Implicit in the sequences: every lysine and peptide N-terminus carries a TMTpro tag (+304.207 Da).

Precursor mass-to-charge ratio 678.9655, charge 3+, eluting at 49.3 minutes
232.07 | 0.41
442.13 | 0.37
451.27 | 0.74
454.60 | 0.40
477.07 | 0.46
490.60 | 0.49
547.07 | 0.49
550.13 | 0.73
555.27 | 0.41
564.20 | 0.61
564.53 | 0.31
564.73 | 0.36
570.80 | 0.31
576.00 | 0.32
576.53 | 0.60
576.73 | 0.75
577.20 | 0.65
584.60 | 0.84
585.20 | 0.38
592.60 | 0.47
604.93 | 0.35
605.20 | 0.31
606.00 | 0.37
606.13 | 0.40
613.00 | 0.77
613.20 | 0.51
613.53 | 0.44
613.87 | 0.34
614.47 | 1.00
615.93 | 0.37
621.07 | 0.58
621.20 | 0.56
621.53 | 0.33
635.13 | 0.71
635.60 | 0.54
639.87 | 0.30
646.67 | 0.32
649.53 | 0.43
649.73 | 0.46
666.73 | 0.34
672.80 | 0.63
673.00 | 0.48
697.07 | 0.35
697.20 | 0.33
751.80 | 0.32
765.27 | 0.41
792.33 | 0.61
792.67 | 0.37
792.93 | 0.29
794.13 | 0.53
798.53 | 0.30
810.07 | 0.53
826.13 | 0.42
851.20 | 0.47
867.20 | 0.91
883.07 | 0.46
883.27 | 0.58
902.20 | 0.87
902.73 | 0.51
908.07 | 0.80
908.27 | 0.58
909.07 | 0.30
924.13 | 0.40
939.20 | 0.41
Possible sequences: {"M[Oxidation]GGMEGPFGGGMENMGR": "about even, 55%", "MGGM[Oxidation]EGPFGGGMENMGR": "about even, 45%"}
Taxon: Homo sapiens
Interpreted peaks for the first candidate: 232.07 [y2], 477.07 [y4], 606.13 [y5], 794.13 [y7], 851.20 [y8], 908.27 [y9], 454.60 [y9 2+], 576.73 [y11 2+], 605.20 [y12 2+], 792.33 [y16 2+], 697.07 [b4], 826.13 [b5], 883.27 [b6], 564.20 [b8 2+], 592.60 [b9 2+], 621.07 [b10 2+], 649.73 [b11 2+], 902.20 [b15 2+], 673.00 [precursor-H2O 3+]

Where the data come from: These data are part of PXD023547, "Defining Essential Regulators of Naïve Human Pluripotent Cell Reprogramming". Biological source: Homo sapiens. Recorded for this sample: material: pluripotent stem cell chromatin; extract: anti-PCGF3+5 chromatin immunoprecipitation (RIME). The digestion used trypsin. Instrument = Orbitrap Fusion Lumos; fragmentation = CID. Expect fragment mass errors of up to 0.5 m/z.